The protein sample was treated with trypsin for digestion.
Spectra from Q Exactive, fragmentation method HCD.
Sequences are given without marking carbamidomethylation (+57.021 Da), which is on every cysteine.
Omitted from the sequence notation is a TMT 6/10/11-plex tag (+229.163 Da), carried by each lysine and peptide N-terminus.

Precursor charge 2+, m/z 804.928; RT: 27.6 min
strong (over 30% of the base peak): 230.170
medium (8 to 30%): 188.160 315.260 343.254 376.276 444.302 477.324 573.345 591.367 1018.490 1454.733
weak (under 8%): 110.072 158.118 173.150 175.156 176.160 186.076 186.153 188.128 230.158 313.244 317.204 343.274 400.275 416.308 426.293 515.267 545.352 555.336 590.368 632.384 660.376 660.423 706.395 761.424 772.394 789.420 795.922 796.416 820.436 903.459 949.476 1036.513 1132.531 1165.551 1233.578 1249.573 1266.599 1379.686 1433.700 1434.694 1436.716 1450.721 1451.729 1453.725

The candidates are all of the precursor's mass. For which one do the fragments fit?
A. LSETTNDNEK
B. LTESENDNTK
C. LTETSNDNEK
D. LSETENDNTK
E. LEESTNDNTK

The peptide is LTESENDNTK (B).

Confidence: secure
Identified fragments: tag ion (230.170); y3 (591.367); a1 (315.260); b1 (343.254); y1 (376.276); b7 (1018.490); b3 (573.345); y2 (477.324); b2 (444.302); y7 (1036.513); y9 (1266.599); b5 (789.420); p-NH3 2+ (796.416); b4 (660.376); a3 (545.352); y5 (820.436); y4 (706.395); p-H2O 2+ (795.922); b6 (903.459); b3-H2O (555.336); y8 (1165.551); b8 (1132.531); y6 (949.476); a2 (416.308); b9 (1233.578); y9-NH3 (1249.573); a5 (761.424); b2-H2O (426.293); a4 (632.384)